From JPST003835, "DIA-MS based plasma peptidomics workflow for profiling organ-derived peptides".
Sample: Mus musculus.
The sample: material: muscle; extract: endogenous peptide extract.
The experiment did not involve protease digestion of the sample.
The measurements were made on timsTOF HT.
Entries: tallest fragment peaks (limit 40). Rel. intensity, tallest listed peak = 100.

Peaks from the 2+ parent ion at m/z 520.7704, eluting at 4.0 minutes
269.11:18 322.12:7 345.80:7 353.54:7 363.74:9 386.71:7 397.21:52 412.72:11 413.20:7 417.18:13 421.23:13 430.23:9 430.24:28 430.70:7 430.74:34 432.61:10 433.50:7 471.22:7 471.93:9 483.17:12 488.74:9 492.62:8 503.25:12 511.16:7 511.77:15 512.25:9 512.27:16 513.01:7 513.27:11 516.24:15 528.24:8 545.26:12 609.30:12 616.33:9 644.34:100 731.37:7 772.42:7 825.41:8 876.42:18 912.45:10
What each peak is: y2 +SY 269.11 | y3 +K 397.21 | y8 825.41 | y8++ 413.20 | y9 +S 912.45 | b6 545.26 | b7 +V 644.34 | b8 +K 772.42 | b8++ 386.71 | b9++ +S 430.24 | b6-NH3 528.24 | b9-H2O++ 421.23 | precursor-H2O++ 511.77 | precursor-H2O++ isotope 512.27
Plausible peptides:
1. KSGGSQVKSY | 0.99
Molecular formula: C44H73N13O16 | Calculated monoisotopic mass: 1039.5298 Da | Error: -3.4 ppm | Share of listed intensity explained: 52% | Bond coverage: 6 of 9 | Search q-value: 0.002